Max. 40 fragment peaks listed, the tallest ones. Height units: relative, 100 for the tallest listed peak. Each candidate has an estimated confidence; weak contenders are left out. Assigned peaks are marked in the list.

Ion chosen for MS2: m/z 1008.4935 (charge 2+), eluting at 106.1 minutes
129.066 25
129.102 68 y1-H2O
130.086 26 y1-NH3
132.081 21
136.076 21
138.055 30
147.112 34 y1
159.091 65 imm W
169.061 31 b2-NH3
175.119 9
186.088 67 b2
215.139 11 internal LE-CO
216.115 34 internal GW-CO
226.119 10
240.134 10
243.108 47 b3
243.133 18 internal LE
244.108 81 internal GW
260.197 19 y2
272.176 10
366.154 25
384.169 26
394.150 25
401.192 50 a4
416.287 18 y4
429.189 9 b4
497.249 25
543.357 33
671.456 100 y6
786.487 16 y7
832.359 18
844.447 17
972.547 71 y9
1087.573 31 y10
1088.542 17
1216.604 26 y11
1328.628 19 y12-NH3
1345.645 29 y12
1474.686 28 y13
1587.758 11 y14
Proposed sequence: GQGWLEEEDGEDVRGVLK
How sure: 90%
PTMs: none
Calculated mass: 2014.9596 Da
Error: +6.4 ppm
Share of listed intensity explained: 74%
Bonds covered: 13 of 17
Species: Homo sapiens

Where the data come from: Source organism: Homo sapiens. Sample conditions: material: fibroblast cells; treatment: interleukin 1-beta; extract: nuclear protein fraction; method: data-dependent LC-MS/MS, Q Exactive, label-free. Proteolysis was carried out with trypsin. Peptide fragmentation: HCD.